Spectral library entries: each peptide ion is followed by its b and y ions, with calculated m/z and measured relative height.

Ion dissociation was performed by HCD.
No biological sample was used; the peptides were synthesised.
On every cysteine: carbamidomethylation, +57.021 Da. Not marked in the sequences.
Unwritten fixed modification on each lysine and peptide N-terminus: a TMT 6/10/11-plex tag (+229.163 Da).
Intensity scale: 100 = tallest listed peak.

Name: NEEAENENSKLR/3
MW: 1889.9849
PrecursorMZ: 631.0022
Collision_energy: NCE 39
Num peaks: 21
175.119 86 y(1)
288.203 10 y(2)
323.234 4 y(3)^2
344.213 31 b(1)
366.750 30 y(4)^2
423.772 58 y(5)^2
473.256 38 b(2)
488.293 7 y(6)^2
545.314 59 y(7)^2
602.298 62 b(3)
609.836 10 y(8)^2
645.354 37 y(9)^2
673.335 58 b(4)
709.875 23 y(10)^2
732.493 6 y(4)
774.397 24 y(11)^2
802.402 100 b(10)^2
846.536 8 y(5)
858.944 51 b(11)^2
916.421 18 b(6)
1045.464 14 b(7)

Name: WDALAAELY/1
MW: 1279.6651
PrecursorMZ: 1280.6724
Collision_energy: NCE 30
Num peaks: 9
295.165 1 y(2)
416.250 23 b(1)
531.276 88 b(2)
602.314 83 b(3)
715.398 99 b(4)
786.435 100 b(5)
857.472 61 b(6)
986.514 79 b(7)
1099.599 24 b(8)

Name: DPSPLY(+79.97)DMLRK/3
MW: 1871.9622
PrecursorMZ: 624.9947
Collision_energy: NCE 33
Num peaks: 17
266.692 4 y(2)^2
323.234 7 y(3)^2
345.197 100 b(1)
376.276 19 y(1)
388.754 63 y(4)^2
442.250 1 b(2)
446.268 3 y(5)^2
529.282 15 b(3)
567.783 2 y(6)^2
672.851 19 y(8)^2
739.419 6 b(5)
749.354 6 b(10)^2
764.893 98 y(10)^2
776.501 2 y(4)
982.448 1 b(6)
1097.475 10 b(7)
1228.516 1 b(8)

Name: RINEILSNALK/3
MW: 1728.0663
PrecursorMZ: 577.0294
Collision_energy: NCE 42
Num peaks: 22
193.639 4 b(1)^2
307.203 10 b(3)^2
371.724 100 b(4)^2
376.276 67 y(1)
386.271 5 b(1)
428.266 32 b(5)^2
484.808 17 b(6)^2
489.360 34 y(2)
499.355 2 b(2)
528.324 11 b(7)^2
560.397 18 y(3)
585.346 15 b(8)^2
613.398 3 b(3)
620.864 4 b(9)^2
674.440 9 y(4)
742.441 16 b(4)
761.472 15 y(5)
855.525 6 b(5)
874.556 4 y(6)
968.609 2 b(6)
1055.641 2 b(7)
1169.684 2 b(8)

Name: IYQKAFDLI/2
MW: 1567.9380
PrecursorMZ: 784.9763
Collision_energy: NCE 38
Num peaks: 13
245.186 1 y(2)
343.254 21 b(1)
496.321 11 b(4)^2
506.318 8 b(2)
531.839 13 b(5)^2
605.373 12 b(6)^2
634.376 7 b(3)
662.887 100 b(7)^2
719.429 10 b(8)^2
935.576 4 y(6)
991.634 1 b(4)
1063.635 3 y(7)
1226.698 8 y(8)

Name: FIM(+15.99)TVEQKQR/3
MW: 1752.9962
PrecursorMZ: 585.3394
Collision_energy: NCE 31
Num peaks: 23
175.119 46 y(1)
303.178 7 y(2)
330.721 4 y(3)^2
377.239 30 b(1)
394.751 100 y(4)^2
459.272 7 y(5)^2
490.323 20 b(2)
508.806 38 y(6)^2
559.330 23 y(7)^2
632.848 10 y(8)^2
637.358 14 b(3)
660.435 3 y(3)
689.390 22 y(9)^2
726.420 22 b(8)^2
738.406 23 b(4)
788.494 6 y(4)
790.450 38 b(9)^2
837.474 9 b(5)
917.537 10 y(5)
966.517 19 b(6)
1016.605 1 y(6)
1117.653 3 y(7)
1377.772 3 y(9)

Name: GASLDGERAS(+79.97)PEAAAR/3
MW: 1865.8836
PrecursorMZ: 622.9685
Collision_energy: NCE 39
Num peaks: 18
175.119 79 y(1)
246.156 7 y(2)
287.192 11 b(1)
307.666 4 y(6)^2
317.193 8 y(3)
358.229 11 b(2)
388.230 36 y(4)
445.261 26 b(3)
508.272 44 b(8)^2
517.273 9 y(5)
543.791 11 b(9)^2
597.767 17 y(11)^2
614.326 100 y(6)
673.372 66 b(5)
730.393 12 b(6)
775.856 4 b(13)^2
859.436 9 b(7)
1086.574 12 b(9)

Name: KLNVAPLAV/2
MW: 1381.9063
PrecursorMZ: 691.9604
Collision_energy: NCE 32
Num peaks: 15
189.123 3 y(2)
302.207 1 y(3)
399.260 26 y(4)
457.315 21 b(4)^2
470.297 4 y(5)
492.834 100 b(5)^2
541.360 22 b(6)^2
587.428 4 b(1)
597.902 75 b(7)^2
633.421 56 b(8)^2
700.512 2 b(2)
814.555 5 b(3)
913.624 12 b(4)
984.661 35 b(5)
1194.797 1 b(7)

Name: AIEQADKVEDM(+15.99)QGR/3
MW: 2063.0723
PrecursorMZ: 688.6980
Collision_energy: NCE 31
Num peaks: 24
175.119 21 y(1)
232.140 7 y(2)
301.207 37 b(1)
360.199 9 y(3)
414.291 21 b(2)
507.234 71 y(4)
543.334 25 b(3)
604.319 100 y(8)^2
607.861 33 b(7)^2
622.261 10 y(5)
657.395 26 b(8)^2
661.832 4 y(9)^2
671.393 7 b(4)
697.351 2 y(10)^2
721.916 23 b(9)^2
742.430 4 b(5)
761.380 6 y(11)^2
779.430 91 b(10)^2
825.901 4 y(12)^2
852.948 5 b(11)^2
857.457 38 b(6)
882.443 8 y(13)^2
916.977 3 b(12)^2
945.488 11 b(13)^2

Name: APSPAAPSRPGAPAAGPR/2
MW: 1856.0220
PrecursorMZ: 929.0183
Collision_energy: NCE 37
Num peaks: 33
175.119 12 y(1)
272.172 6 y(2)
301.207 100 b(1)
329.193 6 y(3)
398.260 6 b(2)
400.230 7 y(4)
485.292 28 b(3)
567.312 7 y(12)^2
568.320 10 y(6)
602.831 7 y(13)^2
639.357 4 y(7)
645.362 2 b(12)^2
653.382 21 b(5)
686.876 19 y(15)^2
724.419 28 b(6)
729.407 3 b(14)^2
730.392 2 y(16)^2
764.925 5 b(15)^2
778.918 51 y(17)^2
793.432 57 y(9)
841.962 7 b(17)^2
908.504 25 b(8)
949.533 3 y(10)
1064.605 13 b(9)
1133.617 9 y(12)
1204.655 4 y(13)
1218.679 2 b(11)
1289.716 3 b(12)
1372.744 8 y(15)
1528.843 4 b(15)
1556.829 15 y(17)
1585.865 5 b(16)
1682.918 12 b(17)